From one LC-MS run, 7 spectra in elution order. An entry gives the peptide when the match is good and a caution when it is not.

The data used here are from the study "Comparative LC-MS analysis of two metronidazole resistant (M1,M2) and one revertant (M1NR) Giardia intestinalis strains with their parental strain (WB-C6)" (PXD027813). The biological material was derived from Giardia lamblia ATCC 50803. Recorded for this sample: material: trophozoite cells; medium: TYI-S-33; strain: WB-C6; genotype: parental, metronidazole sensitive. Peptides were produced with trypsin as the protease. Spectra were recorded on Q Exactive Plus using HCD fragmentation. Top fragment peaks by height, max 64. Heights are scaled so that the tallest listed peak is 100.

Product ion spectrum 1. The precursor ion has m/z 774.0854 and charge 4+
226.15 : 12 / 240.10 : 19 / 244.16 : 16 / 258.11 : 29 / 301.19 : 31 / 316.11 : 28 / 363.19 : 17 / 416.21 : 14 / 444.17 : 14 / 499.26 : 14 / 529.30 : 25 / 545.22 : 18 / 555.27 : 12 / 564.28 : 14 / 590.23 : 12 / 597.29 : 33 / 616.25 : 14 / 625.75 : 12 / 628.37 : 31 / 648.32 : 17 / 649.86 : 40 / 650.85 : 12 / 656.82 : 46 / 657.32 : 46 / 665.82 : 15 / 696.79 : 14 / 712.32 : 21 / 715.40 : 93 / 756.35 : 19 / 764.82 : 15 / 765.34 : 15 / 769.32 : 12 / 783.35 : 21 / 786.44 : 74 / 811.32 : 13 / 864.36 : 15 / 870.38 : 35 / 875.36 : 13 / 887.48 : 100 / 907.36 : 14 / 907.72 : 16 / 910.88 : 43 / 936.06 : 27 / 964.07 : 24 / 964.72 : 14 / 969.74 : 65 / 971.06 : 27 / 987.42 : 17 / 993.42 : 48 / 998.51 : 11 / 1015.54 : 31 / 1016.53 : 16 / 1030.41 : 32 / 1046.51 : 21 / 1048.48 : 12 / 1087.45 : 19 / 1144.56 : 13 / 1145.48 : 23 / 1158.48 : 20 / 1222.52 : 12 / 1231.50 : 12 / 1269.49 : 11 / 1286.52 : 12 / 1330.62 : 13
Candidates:
* IATSEEGNPKDEPHANDQQC[+57.0215]SADSFSEK picked at isotope +2	85%
Molecular formula: C125H191N37O53S; Source protein: Uncharacterized protein (GL50803_0090122, A0A644F5D1); Taxon: Giardia intestinalis; Neutral mass: 3092.312 Da (M+2 peak)
Ions assigned:
- y3, 363.19
- y5, 597.29
- y6, 712.32
- y7, 783.35
- y8, 870.38
- y9, 1030.41
- y10, 1158.48
- y11, 1286.52
- y16^2, 910.88
- y20^2, 1145.48
- y25^3, 936.06
- y26^3, 969.74
- y27^3, 993.42
- y7-H2O, 765.34
- y11-NH3, 1269.49
- y22-NH3^2, 1222.52
- prec-NH3^4, 769.32
- int. EEG, 316.11

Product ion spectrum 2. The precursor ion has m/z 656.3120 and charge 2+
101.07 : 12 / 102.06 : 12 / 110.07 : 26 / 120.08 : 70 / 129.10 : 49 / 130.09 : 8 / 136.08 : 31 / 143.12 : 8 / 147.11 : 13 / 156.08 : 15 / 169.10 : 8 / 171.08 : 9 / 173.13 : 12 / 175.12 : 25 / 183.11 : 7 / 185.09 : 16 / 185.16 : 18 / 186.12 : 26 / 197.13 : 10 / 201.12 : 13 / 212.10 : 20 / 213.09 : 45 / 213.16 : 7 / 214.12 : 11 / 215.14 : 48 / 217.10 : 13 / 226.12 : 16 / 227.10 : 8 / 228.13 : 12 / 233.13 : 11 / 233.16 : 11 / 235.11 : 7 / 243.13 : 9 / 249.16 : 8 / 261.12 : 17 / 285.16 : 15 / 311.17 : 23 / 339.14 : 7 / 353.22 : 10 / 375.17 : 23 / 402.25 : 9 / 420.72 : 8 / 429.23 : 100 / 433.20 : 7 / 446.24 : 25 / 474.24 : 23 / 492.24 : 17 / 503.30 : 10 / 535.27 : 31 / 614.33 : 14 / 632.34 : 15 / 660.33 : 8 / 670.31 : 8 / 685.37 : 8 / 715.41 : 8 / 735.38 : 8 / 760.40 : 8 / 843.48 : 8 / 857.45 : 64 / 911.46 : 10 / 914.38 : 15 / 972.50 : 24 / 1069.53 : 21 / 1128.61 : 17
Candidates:
* LNGIDEAQSDLH	65%
Neutral mass: 1310.609 Da
Ions assigned:
- y1, 156.08
- y6, 670.31
- y8, 914.38
- b2, 228.13
- b3, 285.16
- imm(Q), 101.07
- imm(E), 102.06
- imm(H), 110.07

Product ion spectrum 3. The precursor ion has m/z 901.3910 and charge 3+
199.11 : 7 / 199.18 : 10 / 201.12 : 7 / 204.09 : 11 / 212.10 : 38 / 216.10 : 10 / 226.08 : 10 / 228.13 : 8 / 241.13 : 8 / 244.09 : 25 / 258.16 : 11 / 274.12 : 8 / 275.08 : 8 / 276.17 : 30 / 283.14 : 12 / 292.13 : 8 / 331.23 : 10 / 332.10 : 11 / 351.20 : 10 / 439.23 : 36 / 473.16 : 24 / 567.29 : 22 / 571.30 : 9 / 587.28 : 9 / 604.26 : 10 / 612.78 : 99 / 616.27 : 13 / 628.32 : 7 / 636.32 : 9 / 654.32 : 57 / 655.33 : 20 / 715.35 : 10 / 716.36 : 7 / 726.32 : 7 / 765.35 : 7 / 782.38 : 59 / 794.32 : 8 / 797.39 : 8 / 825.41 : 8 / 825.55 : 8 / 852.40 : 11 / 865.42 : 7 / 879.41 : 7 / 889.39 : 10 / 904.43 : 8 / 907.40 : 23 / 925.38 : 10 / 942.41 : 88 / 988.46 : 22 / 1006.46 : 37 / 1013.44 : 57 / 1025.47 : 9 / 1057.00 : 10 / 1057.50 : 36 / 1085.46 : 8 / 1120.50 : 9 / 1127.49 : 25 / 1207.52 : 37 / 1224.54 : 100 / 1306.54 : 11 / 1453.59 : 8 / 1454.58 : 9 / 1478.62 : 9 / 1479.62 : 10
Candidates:
* AGYSGPTC[+57.0215]LVNENDPNAC[+57.0215]QSQYTR	99%
Molecular formula: C110H168N34O42S2; Precursor error: +0.6 ppm; Source protein: High cysteine membrane protein Group 2 (GL50803_0024880, A8B2I7); Taxon: Giardia intestinalis; Neutral mass: 2701.151 Da
Ions assigned:
- y2, 276.17
- y3, 439.23
- y4, 567.29
- y5, 654.32
- y6, 782.38
- y7, 942.41
- y8, 1013.44
- y9, 1127.49
- y10, 1224.54
- y10^2, 612.78
- y12, 1453.59
- y18^2, 1085.46
- b3, 292.13
- b8, 794.32
- b9, 907.40
- b10, 1006.46
- b11, 1120.50
- b14, 1478.62
- y2-H2O, 258.16
- y5-H2O, 636.32
- y6-NH3, 765.35
- y7-NH3, 925.38
- y10-NH3, 1207.52
- y10-NH3^2, 604.26
- b3-H2O, 274.12
- b7-H2O, 616.27
- b9-H2O, 889.39
- b10-H2O, 988.46
- int. PT, 199.11
- int. PN, 212.10
- int. QS, 216.10
- int. NE-H2O, 226.08
- int. NE, 244.09
- int. PNA, 283.14
- int. NEND, 473.16
- b14+i, 1479.62

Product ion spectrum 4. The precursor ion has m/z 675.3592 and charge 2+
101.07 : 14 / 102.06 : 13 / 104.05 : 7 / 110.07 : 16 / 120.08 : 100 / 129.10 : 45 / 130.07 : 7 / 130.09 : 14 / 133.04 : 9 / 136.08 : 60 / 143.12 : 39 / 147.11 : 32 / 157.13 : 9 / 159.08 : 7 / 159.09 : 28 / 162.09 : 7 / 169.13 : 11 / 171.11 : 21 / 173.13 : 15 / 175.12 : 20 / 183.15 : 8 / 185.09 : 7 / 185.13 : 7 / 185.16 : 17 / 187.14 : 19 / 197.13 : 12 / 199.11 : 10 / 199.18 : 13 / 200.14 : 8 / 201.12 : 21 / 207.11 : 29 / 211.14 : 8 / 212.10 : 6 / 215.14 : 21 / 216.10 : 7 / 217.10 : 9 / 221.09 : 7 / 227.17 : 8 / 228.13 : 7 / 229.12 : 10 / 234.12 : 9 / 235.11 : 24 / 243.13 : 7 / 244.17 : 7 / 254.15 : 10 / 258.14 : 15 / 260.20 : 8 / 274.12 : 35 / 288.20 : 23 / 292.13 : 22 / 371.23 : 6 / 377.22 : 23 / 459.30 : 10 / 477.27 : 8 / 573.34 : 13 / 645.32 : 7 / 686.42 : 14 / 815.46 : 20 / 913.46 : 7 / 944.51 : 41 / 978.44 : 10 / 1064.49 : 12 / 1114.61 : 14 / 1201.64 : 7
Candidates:
* FSGIEELNAQIK picked at isotope +1	99%
Molecular formula: C60H97N15O20; Source protein: riboflavin kinase (GL50803_009698, A8BVC6); Taxon: Giardia intestinalis; Neutral mass: 1348.704 Da (M+1 peak)
Ions assigned:
- y1, 147.11
- y2, 260.20
- y4, 459.30
- y5, 573.34
- y6, 686.42
- y7, 815.46
- y8, 944.51
- y10, 1114.61
- y11, 1201.64
- b2, 235.11
- b3, 292.13
- y1-H2O, 129.10
- y1-NH3, 130.09
- y3-NH3, 371.23
- b2-H2O, 217.10
- b3-H2O, 274.12
- a2, 207.11
- int. SGI, 258.14
- imm(Q), 101.07
- imm(E), 102.06
- imm(F), 120.08

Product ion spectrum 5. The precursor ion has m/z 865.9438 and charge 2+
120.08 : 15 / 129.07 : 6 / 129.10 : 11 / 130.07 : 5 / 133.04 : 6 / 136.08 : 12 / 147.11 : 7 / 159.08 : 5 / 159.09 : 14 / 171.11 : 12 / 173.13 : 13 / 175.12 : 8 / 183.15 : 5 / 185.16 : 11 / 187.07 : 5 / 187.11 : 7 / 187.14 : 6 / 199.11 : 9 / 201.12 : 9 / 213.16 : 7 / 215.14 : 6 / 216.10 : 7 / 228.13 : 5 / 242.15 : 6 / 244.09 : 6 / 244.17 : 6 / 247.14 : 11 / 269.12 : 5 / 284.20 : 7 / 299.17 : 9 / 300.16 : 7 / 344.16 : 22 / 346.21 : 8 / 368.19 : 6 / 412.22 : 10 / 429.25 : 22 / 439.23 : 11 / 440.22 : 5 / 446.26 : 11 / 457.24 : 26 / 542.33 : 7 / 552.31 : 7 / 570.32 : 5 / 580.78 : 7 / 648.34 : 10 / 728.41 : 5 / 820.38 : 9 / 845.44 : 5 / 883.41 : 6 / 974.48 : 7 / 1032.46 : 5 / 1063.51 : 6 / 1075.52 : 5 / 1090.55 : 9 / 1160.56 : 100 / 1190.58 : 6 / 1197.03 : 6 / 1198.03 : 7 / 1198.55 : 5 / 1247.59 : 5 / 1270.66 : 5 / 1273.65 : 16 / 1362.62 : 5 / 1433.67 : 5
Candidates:
* ASQGIIPGSVGDLEQMK picked at isotope +1	99%
Molecular formula: C73H124N20O26S; Source protein: Uncharacterized protein (GL50803_0016935, A8B2K1); Taxon: Giardia intestinalis; Neutral mass: 1729.873 Da (M+1 peak)
Ions assigned:
- y1, 147.11
- y5, 648.34
- y7, 820.38
- y10, 1063.51
- y11, 1160.56
- y11^2, 580.78
- y12, 1273.65
- b2, 159.08
- b4, 344.16
- b5, 457.24
- b6, 570.32
- y1-H2O, 129.10
- b3-H2O, 269.12
- b5-H2O, 439.23
- b5-NH3, 440.22
- b6-H2O, 552.31
- a5, 429.25
- a6, 542.33
- int. GII, 284.20
- int. QGI, 299.17

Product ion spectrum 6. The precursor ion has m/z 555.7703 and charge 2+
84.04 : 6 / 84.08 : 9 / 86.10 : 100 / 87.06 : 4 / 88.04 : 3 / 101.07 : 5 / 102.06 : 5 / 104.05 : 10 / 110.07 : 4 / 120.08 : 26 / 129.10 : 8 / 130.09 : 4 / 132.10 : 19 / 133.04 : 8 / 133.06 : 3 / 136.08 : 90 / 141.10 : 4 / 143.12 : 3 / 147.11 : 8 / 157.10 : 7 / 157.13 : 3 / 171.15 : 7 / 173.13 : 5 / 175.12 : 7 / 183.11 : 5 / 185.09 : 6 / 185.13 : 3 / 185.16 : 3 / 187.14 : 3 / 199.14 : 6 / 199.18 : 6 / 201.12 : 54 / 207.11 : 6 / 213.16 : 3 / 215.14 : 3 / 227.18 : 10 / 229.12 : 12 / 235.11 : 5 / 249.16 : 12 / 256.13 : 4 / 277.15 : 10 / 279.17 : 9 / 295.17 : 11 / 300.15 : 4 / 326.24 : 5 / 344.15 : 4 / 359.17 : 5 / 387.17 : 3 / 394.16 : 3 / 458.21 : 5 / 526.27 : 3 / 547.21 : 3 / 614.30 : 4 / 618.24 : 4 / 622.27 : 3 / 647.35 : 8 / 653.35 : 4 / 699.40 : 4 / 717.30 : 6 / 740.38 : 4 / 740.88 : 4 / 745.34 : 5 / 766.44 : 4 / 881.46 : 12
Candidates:
* VVC[+57.0215]PSAMAYL	80%
Neutral mass: 1109.526 Da
Ions assigned:
- y1, 132.10
- y2, 295.17
- b2, 199.14
- b3, 359.17
- b6, 614.30
- b7, 745.34
- y2-H2O, 277.15
- a2, 171.15
- int. PS-CO, 157.10
- int. PS, 185.09
- int. AY-CO, 207.11
- int. AY, 235.11
- int. PSA, 256.13
- int. PSAM, 387.17
- int. PSAMA, 458.21
- imm(L/I), 86.10
- imm(M), 104.05
- imm(C(cam)), 133.04
- imm(Y), 136.08

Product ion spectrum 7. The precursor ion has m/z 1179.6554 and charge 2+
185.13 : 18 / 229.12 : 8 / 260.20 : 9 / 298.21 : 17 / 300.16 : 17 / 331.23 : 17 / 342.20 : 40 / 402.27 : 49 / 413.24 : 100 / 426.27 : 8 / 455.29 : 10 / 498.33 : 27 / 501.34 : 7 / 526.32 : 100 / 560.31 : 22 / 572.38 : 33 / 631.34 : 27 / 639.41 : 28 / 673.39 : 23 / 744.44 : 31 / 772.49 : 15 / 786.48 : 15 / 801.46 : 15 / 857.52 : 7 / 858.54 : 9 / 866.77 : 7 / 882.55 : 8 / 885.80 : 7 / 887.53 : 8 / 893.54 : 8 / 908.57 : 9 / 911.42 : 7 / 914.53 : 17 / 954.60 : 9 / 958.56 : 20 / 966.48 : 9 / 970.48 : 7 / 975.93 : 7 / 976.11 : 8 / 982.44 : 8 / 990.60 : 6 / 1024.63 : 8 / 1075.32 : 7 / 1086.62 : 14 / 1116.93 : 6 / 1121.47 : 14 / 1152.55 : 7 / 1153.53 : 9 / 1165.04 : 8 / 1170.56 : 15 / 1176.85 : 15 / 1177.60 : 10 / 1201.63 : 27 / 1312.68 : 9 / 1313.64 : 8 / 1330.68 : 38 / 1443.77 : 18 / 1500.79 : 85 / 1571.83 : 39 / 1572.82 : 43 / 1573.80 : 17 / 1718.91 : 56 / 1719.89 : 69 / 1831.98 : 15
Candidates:
* AIIDLIFAGLEDQADTVAVAAIK picked at isotope +1	99%
Molecular formula: C107H177N25O34; Source protein: Importin beta (GL50803_0015106, A8B9C0); Taxon: Giardia intestinalis; Neutral mass: 2357.296 Da (M+1 peak)
Ions assigned:
- y2, 260.20
- y3, 331.23
- y4, 402.27
- y5, 501.34
- y6, 572.38
- y8, 772.49
- y10, 958.56
- y11, 1086.62
- y13, 1330.68
- y14, 1443.77
- y15, 1500.79
- y16, 1571.83
- y17, 1718.91
- y18, 1831.98
- b2, 185.13
- b3, 298.21
- b4, 413.24
- b5, 526.32
- b6, 639.41
- b7, 786.48
- b8, 857.52
- b9, 914.53
- y13-H2O, 1312.68
- a5, 498.33
- int. ID, 229.12
- int. GLE, 300.16
- int. IID, 342.20
- int. IIDL, 455.29